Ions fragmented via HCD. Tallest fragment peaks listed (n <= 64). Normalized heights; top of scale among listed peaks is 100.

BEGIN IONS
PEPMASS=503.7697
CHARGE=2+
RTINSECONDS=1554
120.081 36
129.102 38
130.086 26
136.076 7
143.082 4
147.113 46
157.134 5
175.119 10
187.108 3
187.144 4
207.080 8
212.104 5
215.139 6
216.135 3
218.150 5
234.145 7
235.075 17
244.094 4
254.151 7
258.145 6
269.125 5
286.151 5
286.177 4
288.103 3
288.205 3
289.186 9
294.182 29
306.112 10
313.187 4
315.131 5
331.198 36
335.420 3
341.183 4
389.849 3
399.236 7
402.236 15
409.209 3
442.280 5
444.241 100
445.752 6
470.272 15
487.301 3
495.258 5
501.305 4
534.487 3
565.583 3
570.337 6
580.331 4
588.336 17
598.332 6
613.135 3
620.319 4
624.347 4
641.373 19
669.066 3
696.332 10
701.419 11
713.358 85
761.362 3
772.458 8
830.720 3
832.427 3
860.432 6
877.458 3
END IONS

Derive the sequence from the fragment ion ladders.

Precursor m/z = 503.7697, charge = 2+, neutral mass = 1005.525 Da.

In the y series, reading runs from the C-terminus and begins at water plus a proton (19.018):
y1 147.113: +128.095 = K
y2 234.145: +87.032 = S
y3 331.198: +97.053 = P
y4 402.236: +71.038 = A
y5 501.305: +99.069 = V
y6 588.336: +87.031 = S
y7 701.419: +113.083 = L/I
y8 772.458: +71.039 = A
From the last y ion to the whole peptide (MH+): 234.07 = a gap (could be M(+15.99) + S, in either order)

b ladder from the N-terminus, baseline proton = 1.007:
b2 235.075: +234.068 = a gap (could be M(+15.99) + S, in either order)
b3 306.112: +71.037 = A

These steps get as far as <gap 234.068>ALSVAPSK, leaving the gaps open. L = Leu or Ile.

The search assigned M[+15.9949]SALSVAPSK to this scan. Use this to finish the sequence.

The gap of 234.068 is M[+15.9949]S, calculated 234.067.
Whole peptide: calculated 1005.516 Da, measured 1005.525.

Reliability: 90%
Marked peaks: y1-H2O (129.102), y1-NH3 (130.086), y1 (147.113), a2 (207.080), y2-H2O (216.135), y2 (234.145), b2 (235.075), int(SVA) (258.145), b3-H2O (288.103), b3 (306.112), y3-H2O (313.187), y3 (331.198), y4 (402.236), precursor-NH3(2+) (495.258), y5 (501.305), y6 (588.336), y7 (701.419), y8 (772.458)